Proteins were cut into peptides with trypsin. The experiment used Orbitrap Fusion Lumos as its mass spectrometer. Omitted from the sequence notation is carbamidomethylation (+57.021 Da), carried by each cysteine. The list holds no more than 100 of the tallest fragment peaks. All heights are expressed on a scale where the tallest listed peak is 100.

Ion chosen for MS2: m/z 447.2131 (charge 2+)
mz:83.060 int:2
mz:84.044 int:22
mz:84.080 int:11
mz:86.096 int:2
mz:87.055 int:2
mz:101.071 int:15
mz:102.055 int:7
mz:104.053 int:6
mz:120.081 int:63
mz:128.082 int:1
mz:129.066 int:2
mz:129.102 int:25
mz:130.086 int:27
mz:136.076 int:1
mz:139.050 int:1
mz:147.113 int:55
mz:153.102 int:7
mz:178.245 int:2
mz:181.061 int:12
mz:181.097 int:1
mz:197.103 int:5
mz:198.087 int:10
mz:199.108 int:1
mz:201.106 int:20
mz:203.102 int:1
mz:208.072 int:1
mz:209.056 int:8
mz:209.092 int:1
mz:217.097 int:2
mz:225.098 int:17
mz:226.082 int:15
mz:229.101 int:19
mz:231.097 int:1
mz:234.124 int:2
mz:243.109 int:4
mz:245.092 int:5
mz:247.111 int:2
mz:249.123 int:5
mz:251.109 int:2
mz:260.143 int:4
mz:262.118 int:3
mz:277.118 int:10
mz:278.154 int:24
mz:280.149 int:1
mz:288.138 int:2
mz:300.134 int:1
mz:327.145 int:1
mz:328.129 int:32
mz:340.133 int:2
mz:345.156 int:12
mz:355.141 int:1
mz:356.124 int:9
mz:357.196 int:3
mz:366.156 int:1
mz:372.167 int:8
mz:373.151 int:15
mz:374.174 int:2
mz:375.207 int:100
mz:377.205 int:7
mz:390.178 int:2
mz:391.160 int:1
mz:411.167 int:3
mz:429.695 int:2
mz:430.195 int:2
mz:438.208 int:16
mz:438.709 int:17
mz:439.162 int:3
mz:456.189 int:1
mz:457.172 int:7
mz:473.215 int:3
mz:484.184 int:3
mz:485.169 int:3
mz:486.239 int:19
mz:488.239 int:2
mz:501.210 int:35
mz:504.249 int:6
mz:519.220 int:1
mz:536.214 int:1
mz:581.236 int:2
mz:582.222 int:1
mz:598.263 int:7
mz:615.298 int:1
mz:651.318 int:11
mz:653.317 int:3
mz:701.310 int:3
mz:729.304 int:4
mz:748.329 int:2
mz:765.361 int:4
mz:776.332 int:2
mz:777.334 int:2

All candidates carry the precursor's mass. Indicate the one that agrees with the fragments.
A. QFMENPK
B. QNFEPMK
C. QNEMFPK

Which one? B, QNFEPMK. Matching b and y ions: 3 for A, 9 for B and 4 for C.

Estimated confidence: 0.99
Fragment ions: 147.113 = y1 | 278.154 = y2 | 375.207 = y3 | 504.249 = y4 | 651.318 = y5 | 765.361 = y6 | 243.109 = b2 | 390.178 = b3 | 519.220 = b4 | 129.102 = y1-H2O | 130.086 = y1-NH3 | 260.143 = y2-H2O | 357.196 = y3-H2O | 486.239 = y4-H2O | 748.329 = y6-NH3 | 225.098 = b2-H2O | 226.082 = b2-NH3 | 372.167 = b3-H2O | 373.151 = b3-NH3 | 501.210 = b4-H2O | 598.263 = b5-H2O | 729.304 = b6-H2O | 101.071 = a1 | 438.208 = precursor-H2O²⁺ | 201.106 = internal-PM-CO | 229.101 = internal-PM | 234.124 = internal-NF-CO | 249.123 = internal-FE-CO | 262.118 = internal-NF | 277.118 = internal-FE | 374.174 = internal-FEP | 391.160 = internal-NFE | 84.044 = imm(E-H2O) | 84.080 = imm(K-NH3) | 87.055 = imm(N) | 102.055 = imm(E) | 104.053 = imm(M) | 120.081 = imm(F) | 438.709 = precursor-H2O²⁺ iso1